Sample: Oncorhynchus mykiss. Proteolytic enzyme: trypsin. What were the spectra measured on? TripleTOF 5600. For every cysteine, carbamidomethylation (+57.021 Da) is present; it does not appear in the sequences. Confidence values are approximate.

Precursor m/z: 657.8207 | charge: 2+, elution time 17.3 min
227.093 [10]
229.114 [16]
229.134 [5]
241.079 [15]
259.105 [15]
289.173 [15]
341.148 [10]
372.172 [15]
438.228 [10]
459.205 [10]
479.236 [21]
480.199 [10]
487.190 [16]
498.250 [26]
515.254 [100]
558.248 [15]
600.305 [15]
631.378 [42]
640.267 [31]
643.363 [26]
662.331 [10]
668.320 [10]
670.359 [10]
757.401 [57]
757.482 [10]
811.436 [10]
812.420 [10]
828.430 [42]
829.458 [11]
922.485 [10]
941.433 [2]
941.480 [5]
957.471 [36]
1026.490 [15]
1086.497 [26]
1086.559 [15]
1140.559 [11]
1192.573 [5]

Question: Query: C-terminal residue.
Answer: Residue: arginine (R).

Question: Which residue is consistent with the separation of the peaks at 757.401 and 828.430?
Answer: Gap of 71.029 observed, consistent with residue mass 71.037 for alanine (A).

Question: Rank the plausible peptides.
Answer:
1) DLEEANKPENR | 0.99

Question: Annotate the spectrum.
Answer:
- 515.254: y4
- 757.401: y6
- 828.430: y7
- 957.471: y8
- 643.363: y5
- 1086.497: y9
- 479.236: y8 2+
- 229.114: b2
- 558.248: b5
- 600.305: y10 2+
- 1026.490: b9

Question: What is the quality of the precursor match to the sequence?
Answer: The calculated value is m/z 657.8179, and the resulting error is +4.3 ppm.